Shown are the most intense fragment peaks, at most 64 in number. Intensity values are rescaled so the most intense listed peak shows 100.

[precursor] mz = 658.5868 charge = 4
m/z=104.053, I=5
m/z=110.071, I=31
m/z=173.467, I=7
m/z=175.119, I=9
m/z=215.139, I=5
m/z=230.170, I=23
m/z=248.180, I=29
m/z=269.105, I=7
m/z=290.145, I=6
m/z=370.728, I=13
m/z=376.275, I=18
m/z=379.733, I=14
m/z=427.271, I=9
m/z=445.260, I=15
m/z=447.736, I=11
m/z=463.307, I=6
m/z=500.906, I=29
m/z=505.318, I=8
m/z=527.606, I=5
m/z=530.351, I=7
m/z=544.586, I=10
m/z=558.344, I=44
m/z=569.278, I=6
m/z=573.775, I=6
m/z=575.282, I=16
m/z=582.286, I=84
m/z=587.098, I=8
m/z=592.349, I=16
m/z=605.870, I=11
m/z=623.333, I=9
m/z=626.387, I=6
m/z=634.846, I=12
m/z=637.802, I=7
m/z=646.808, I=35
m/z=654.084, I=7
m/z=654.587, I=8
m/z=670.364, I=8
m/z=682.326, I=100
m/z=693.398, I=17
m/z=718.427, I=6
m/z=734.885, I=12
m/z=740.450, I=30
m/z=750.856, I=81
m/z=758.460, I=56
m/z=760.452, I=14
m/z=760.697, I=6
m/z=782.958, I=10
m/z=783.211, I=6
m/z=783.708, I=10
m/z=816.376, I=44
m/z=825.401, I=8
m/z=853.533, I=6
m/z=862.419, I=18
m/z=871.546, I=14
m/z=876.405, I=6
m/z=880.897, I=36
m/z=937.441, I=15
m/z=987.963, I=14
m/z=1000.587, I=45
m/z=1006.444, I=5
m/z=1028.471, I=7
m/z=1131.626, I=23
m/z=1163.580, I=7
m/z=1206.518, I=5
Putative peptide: [TMT6plex]-AGSIVTIEMHAQ[Deamidated]PGDRDC[Carbamidomethyl]SK[TMT6plex]
Estimated confidence: 0.99
Molecular formula: C104[13C]8H185N29[15N]2O37S2 | Neutral mass: 2630.318 Da | Stretches of unproven order: A1-G2, P13-D15, R16-D17
Ions assigned:
* 376.275 = y1
* 463.307 = y2
* 623.333 = y3
* 447.736 = y5(2+)
* 582.286 = y8(2+)
* 646.808 = y9(2+)
* 682.326 = y10(2+)
* 750.856 = y11(2+)
* 500.906 = y11(3+)
* 816.376 = y12(2+)
* 544.586 = y12(3+)
* 880.897 = y13(2+)
* 937.441 = y14(2+)
* 987.963 = y15(2+)
* 569.278 = y18(4+)
* 445.260 = b3
* 558.344 = b4
* 758.460 = b6
* 871.546 = b7
* 1000.587 = b8
* 1131.626 = b9
* 634.846 = b10(2+)
* 670.364 = b11(2+)
* 734.885 = b12(2+)
* 573.775 = y8-NH3(2+)
* 637.802 = y9-H2O(2+)
* 740.450 = b6-H2O
* 853.533 = b7-H2O
* 530.351 = a4
* 654.084 = precursor-H2O(4+)
* 215.139 = internal TI
* 269.105 = internal MH
* 104.053 = immonium M
* 110.071 = immonium H
* 230.170 = whole tag

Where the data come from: The biological material was derived from Thermochaetoides thermophila. Conditions of this sample: strain: CGMCC 3.17990; material: mycelium; medium: CCM medium; time: 3 days growth; temperature: 30, 50 and 55 °C mixed in one TMT set; fraction: 12. Enzyme: trypsin. Fragmentation by HCD; spectra measured on Q Exactive Plus.